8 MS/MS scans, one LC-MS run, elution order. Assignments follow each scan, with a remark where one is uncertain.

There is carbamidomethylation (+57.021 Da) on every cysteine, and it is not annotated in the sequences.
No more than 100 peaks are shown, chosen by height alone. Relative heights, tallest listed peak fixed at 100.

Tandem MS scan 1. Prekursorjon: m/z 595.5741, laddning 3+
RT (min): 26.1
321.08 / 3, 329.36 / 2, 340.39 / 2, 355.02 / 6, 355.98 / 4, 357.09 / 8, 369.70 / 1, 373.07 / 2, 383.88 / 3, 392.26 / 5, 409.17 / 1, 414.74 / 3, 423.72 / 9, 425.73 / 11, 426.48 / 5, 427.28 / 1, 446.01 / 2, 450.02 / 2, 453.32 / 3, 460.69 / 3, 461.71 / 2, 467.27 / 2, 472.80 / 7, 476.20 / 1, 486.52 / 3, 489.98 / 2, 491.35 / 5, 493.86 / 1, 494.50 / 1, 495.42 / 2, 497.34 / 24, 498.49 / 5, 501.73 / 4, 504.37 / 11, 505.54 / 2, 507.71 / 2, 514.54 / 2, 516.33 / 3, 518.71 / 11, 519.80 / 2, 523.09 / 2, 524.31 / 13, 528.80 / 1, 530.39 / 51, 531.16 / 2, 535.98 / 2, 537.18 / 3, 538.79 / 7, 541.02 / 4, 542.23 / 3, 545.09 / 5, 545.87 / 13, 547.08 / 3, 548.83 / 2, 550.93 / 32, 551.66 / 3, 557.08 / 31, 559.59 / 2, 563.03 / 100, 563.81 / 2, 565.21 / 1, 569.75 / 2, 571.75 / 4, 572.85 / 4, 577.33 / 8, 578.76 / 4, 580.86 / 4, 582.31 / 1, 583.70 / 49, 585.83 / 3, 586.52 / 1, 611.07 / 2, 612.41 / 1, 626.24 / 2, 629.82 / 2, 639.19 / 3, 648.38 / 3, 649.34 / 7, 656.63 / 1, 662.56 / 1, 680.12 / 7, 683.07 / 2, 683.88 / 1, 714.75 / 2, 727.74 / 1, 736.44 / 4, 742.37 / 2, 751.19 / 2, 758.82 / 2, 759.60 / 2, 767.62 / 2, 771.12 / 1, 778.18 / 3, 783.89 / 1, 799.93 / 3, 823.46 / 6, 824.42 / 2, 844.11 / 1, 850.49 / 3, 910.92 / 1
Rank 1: TS(+79.97)RDAS(+79.97)PSSSSAVASSK
Assignment confidence: low, 50%
Lower-ranked matches: T(+79.97)SRDAS(+79.97)PSSSSAVASSK (low, 40%)
Measured neutral mass: 1783.700 Da
What each peak is (top candidate):
y4	392.26
y5	491.35
y11++	504.37
parent-H3PO4+++	563.03
y7	649.34
y8	736.44
b6	778.18
y9	823.46
y9 isotope	824.42

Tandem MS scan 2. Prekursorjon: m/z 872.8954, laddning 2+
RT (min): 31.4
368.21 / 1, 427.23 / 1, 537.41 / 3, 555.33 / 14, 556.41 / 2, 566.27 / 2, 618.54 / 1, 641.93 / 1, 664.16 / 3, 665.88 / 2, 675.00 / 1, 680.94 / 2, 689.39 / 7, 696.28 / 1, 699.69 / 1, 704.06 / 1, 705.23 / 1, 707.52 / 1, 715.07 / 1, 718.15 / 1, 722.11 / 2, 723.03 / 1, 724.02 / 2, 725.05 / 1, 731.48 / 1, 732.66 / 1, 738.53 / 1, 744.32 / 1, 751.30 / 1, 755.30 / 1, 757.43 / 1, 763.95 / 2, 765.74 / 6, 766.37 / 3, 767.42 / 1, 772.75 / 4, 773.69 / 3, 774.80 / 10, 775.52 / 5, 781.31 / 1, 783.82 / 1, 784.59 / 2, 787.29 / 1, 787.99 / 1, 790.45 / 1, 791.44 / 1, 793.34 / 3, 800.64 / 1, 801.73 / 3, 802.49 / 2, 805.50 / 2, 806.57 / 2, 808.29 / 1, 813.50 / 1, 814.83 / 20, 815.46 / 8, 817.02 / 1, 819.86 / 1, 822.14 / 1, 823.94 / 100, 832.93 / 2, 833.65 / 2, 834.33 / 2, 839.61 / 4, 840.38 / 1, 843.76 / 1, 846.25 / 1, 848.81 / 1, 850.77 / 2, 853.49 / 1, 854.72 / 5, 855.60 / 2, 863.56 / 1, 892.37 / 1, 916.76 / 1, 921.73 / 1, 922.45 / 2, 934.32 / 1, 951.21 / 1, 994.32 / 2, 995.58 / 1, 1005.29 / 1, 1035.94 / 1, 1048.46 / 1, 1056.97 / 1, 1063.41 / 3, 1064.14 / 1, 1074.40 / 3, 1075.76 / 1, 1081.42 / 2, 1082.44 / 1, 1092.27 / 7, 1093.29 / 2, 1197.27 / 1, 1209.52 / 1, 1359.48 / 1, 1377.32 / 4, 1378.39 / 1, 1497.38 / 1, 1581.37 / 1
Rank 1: TVS(+79.97)PAKEETS(+79.97)PPLTK
Assignment confidence: high, 90%
Lower-ranked matches: TVS(+79.97)PAKEET(+79.97)SPPLTK (very low, 5%)
Mods: phosphorylation on S3 and phosphorylation on S10; Monoisotopic mass: 1743.7733 Da; Cleavages seen: 5 of 14; Measured neutral mass: 1743.776 Da; Order not fixed by the main ion series: T1-V2, P4-K6, E8-S10, P11-K15
What each peak is (top candidate):
y5-H2O	537.41
y5	555.33
y5 isotope	556.41
b6-H3PO4	566.27
b6	664.16
y12++	689.39
y13++	772.75
b7	793.34
parent-H3PO4++	823.94
y9-H2O	1063.41
y9	1081.42
y9 isotope	1082.44
b10-H3PO4	1092.27
b10-H3PO4 isotope	1093.29

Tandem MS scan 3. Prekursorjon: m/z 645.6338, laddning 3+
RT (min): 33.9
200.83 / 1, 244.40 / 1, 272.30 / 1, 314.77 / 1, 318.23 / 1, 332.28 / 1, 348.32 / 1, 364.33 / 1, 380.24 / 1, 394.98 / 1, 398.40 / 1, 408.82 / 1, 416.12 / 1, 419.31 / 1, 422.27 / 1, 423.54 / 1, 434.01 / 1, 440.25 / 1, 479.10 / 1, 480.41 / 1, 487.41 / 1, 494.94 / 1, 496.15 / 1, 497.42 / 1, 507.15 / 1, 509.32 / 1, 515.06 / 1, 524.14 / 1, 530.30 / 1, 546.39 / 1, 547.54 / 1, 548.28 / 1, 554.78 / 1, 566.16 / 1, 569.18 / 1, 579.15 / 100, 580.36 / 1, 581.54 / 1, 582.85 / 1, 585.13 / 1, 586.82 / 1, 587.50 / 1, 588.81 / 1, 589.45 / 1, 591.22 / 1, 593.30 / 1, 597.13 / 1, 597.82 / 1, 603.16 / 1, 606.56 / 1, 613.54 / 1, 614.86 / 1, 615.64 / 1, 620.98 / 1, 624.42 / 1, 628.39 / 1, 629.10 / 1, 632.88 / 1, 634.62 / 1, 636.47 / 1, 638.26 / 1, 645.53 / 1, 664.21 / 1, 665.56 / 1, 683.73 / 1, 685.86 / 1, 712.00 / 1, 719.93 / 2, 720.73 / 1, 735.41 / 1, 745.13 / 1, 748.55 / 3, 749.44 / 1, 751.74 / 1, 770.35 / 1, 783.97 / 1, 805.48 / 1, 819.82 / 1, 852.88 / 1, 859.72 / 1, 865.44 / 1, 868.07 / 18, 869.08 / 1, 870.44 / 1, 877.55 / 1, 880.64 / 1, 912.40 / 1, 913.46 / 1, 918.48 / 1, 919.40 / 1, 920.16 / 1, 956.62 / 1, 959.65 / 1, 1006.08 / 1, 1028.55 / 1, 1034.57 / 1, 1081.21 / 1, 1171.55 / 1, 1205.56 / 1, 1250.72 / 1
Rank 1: TVPAAGPLPGRSS(+79.97)PAGS(+79.97)PR
Assignment confidence: low, 60%
Lower-ranked matches: TVPAAGPLPGRS(+79.97)SPAGS(+79.97)PR (very low, 15%); TVPAAGPLPGRS(+79.97)S(+79.97)PAGSPR (very low, 10%)
Measured neutral mass: 1933.880 Da
What each peak is (top candidate):
y17+++	579.15
y14++	748.55
y17++	868.07

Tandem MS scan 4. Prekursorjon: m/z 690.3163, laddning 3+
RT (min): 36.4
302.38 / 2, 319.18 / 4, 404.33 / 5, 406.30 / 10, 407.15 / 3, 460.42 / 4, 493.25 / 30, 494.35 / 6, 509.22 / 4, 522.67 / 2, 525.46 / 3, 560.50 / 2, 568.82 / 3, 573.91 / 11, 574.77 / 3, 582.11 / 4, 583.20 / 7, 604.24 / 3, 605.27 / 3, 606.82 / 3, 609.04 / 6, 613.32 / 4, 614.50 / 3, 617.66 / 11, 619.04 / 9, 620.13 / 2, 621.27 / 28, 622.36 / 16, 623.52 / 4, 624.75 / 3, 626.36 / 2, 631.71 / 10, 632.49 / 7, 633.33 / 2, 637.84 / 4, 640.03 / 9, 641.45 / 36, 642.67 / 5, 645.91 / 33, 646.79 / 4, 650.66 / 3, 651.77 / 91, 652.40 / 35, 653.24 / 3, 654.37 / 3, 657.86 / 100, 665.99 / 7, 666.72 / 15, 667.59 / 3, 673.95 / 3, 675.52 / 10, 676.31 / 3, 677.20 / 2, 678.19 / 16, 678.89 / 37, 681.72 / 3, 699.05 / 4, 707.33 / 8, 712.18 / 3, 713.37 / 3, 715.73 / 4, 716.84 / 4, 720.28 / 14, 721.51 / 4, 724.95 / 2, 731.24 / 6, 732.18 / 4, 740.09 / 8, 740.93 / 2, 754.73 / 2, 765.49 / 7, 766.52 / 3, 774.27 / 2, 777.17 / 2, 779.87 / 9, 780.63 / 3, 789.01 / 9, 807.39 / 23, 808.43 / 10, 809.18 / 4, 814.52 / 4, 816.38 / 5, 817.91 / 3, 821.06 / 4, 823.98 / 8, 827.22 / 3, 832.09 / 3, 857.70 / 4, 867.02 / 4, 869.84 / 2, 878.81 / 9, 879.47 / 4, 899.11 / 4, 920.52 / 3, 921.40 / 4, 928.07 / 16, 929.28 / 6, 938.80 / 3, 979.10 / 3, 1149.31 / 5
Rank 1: LTGS(+79.97)TS(+79.97)SLNKLSVQSSGSR
Assignment confidence: low, 50%
Lower-ranked matches: LTGS(+79.97)TSS(+79.97)LNKLSVQSSGSR (very low, 25%); LTGST(+79.97)S(+79.97)SLNKLSVQSSGSR (very low, 10%); LTGS(+79.97)T(+79.97)SSLNKLSVQSSGSR (very low, 5%)
Measured neutral mass: 2067.927 Da
What each peak is (top candidate):
y3	319.18
y4	406.30
y4 isotope	407.15
y5	493.25
y5 isotope	494.35
y17+++	619.04
y6	621.27
b12-H3PO4++	626.36
b11++	631.71
parent-H3PO4+++	657.86
b12++	675.52
b6	707.33
y7	720.28
b14-H2O++	779.87
b14++	789.01
y8	807.39
y8 isotope	808.43
y17-H3PO4++	878.81
b18-H3PO4++	899.11
y9	920.52
y17++	928.07

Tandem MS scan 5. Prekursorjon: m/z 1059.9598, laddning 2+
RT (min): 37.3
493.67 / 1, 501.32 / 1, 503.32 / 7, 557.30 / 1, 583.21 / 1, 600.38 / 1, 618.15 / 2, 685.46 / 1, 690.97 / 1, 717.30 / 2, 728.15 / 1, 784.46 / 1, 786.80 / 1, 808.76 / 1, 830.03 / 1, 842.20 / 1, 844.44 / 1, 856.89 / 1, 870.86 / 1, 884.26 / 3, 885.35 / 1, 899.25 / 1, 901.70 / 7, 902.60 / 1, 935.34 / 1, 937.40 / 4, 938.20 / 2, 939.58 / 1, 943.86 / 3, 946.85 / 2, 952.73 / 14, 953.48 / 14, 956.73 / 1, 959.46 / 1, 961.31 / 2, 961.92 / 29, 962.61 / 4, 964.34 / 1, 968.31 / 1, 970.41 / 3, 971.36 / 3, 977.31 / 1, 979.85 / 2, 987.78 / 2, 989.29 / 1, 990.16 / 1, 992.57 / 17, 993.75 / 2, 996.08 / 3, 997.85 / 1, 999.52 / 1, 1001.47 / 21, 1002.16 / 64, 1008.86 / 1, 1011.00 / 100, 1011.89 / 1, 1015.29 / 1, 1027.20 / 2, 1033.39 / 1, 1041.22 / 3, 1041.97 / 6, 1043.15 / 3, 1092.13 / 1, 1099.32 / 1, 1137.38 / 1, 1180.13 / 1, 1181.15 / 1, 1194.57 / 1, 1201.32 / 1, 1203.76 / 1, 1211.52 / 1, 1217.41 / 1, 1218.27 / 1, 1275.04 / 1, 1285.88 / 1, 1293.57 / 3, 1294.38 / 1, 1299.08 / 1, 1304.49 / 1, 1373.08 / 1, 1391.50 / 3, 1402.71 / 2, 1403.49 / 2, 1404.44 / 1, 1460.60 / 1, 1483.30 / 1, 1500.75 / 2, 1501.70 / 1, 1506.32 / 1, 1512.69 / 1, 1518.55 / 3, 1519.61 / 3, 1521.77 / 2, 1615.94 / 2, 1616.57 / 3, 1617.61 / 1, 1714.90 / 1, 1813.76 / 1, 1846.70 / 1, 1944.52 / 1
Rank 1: LQEELDRS(+79.97)PS(+79.97)SVDGSAIR
Assignment confidence: moderate, 75%
Lower-ranked matches: LQEELDRS(+79.97)PSS(+79.97)VDGSAIR (very low, 25%)
Measured neutral mass: 2117.905 Da
What each peak is (top candidate):
y5	503.32
b7	884.26
b7 isotope	885.35
y10-H3PO4	970.41
y9	971.36
parent-H3PO4++	1011.00
y12-H3PO4	1293.57
y12-H3PO4 isotope	1294.38
b11-H3PO4	1304.49
y12	1391.50
b13-H3PO4	1518.55
b13-H3PO4 isotope	1519.61
b13	1616.57
b13 isotope	1617.61

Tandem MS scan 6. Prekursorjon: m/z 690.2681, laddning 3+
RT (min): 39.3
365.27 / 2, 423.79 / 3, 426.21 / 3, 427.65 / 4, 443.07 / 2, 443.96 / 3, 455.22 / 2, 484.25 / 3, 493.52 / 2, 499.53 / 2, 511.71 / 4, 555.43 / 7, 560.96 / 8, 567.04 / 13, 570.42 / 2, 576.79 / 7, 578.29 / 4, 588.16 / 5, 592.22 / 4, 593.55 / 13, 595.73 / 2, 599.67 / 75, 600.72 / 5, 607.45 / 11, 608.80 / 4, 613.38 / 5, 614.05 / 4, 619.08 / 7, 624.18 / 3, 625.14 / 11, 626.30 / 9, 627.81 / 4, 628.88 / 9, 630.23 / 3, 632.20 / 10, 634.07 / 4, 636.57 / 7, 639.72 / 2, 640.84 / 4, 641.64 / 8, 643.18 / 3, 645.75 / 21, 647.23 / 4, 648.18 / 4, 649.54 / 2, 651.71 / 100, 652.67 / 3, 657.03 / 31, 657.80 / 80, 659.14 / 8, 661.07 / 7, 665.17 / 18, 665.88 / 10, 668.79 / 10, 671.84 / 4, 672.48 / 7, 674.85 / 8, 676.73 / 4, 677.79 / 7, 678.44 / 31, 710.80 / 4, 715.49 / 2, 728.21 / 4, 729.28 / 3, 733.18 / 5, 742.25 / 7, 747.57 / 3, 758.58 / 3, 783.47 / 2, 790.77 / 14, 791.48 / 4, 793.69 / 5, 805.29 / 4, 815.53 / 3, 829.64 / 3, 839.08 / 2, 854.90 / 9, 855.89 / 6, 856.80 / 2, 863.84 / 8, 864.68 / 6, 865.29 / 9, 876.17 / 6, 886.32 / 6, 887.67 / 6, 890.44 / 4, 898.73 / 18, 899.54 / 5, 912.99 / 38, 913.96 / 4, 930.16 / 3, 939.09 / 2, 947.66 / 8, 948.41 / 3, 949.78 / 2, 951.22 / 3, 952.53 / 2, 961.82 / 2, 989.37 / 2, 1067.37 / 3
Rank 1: S(+79.97)SSM(+15.99)SS(+79.97)IDLVSASDDVHR
Assignment confidence: very low, 25%
Lower-ranked matches: SSS(+79.97)M(+15.99)SS(+79.97)IDLVSASDDVHR (very low, 15%); S(+79.97)SSM(+15.99)S(+79.97)SIDLVSASDDVHR (very low, 10%); SSS(+79.97)M(+15.99)S(+79.97)SIDLVSASDDVHR (very low, 10%)
Measured neutral mass: 2067.782 Da
What each peak is (top candidate):
y11++	607.45
parent-H3PO4+++	657.80
b13-H3PO4++	665.88
y14++	790.77
y8	886.32
b17-H3PO4++ or y16-H2O++	898.73

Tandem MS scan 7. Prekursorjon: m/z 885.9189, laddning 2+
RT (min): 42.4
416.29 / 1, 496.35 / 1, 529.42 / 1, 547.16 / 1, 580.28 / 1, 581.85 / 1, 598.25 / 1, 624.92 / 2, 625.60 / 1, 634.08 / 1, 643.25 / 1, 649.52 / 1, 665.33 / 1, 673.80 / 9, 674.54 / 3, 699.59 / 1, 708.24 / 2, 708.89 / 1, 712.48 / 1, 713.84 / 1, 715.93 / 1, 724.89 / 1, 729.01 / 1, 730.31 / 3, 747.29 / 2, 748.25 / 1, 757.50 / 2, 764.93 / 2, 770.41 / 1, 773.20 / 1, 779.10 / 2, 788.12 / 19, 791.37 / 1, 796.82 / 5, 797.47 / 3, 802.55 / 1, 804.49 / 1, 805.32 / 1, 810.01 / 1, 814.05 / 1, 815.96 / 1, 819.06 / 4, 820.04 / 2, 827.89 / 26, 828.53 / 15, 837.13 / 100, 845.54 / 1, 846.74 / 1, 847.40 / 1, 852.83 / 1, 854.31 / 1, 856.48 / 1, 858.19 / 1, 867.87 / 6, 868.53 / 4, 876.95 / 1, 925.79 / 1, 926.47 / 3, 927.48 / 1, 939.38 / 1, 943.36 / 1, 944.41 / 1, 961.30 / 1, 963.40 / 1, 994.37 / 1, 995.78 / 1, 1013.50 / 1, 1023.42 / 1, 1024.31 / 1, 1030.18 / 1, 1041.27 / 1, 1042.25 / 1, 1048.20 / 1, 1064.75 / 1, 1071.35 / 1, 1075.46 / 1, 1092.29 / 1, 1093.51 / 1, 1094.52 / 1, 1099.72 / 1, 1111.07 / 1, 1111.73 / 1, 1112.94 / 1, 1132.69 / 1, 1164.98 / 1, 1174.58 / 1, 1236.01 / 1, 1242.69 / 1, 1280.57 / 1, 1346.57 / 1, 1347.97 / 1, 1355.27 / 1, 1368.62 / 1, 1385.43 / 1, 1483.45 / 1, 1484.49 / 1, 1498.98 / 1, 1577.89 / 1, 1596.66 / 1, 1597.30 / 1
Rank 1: GSLS(+79.97)PRS(+79.97)PVSNLQLR
Assignment confidence: high, 90%
Mods: phosphorylation on S4 and phosphorylation on S7; Monoisotopic mass: 1769.8227 Da; Cleavages seen: 3 of 14; Measured neutral mass: 1769.823 Da; Order not fixed by the main ion series: G1-S4, P5-S7, P8-V9, S10-R15
What each peak is:
b6-H3PO4	580.28
y11-H3PO4++	624.92
y11++	673.80
y12-H3PO4++	708.24
y6	730.31
b7-H3PO4	747.29
b7-H3PO4 isotope	748.25
parent-H3PO4++	837.13
y8	926.47
y8 isotope	927.48

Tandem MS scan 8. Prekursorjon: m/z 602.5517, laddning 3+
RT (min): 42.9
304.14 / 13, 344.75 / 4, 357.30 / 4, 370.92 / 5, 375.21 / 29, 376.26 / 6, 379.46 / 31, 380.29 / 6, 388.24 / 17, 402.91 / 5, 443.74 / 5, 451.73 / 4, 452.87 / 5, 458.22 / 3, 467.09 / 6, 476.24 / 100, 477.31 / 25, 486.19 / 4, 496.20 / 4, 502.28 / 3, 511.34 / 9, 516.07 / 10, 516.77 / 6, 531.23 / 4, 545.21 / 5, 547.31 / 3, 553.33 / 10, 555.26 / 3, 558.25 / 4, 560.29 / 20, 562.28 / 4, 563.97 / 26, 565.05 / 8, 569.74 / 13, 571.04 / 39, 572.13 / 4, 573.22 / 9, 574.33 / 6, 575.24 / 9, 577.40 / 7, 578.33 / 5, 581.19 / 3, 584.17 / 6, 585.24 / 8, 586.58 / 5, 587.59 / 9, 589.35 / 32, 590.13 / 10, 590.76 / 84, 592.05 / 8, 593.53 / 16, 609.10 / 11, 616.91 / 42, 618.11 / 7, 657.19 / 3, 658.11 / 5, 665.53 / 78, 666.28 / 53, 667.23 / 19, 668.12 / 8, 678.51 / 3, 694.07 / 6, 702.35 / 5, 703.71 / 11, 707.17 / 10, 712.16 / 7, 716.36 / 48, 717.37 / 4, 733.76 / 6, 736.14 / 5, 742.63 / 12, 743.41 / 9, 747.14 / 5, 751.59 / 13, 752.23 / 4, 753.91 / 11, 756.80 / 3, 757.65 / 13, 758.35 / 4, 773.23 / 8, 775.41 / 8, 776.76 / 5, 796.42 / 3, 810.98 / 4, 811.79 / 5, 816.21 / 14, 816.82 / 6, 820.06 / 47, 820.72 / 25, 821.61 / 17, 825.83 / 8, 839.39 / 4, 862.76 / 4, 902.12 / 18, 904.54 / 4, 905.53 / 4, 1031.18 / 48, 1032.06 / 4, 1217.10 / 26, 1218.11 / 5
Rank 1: HGS(+79.97)S(+79.97)EDEEWLTAER
Assignment confidence: very high, 99%
Mods: phosphorylation on S3 and phosphorylation on S4; Monoisotopic mass: 1804.6343 Da; Cleavages seen: 9 of 13; Measured neutral mass: 1804.633 Da; Order not fixed by the main ion series: H1-E5
What each peak is:
y2	304.14
y3	375.21
y3 isotope	376.26
y6++	388.24
b7++	451.73
y7++	452.87
y4-H2O	458.22
b8-H3PO4++	467.09
y4	476.24
y4 isotope	477.31
b8++	516.07
b9-H3PO4++	560.29
y9++	575.24
y5	589.35
b9++	609.10
b10-H3PO4++	616.91
b5	658.11
b10++	665.53
b11-H2O++	707.17
b11++	716.36
b12++	751.59
y6-NH3	758.35
b6	773.23
y6	775.41
b13++	816.21
b7	902.12
y7	904.54
b8	1031.18
b8 isotope	1032.06

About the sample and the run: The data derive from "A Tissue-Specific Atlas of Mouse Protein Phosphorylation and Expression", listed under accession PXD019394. The analysed material came from Mus musculus. Proteins were digested with trypsin. MS2 spectra: CID, acquired on LTQ Orbitrap. Fragment masses are of low resolution, good to about 0.5 m/z.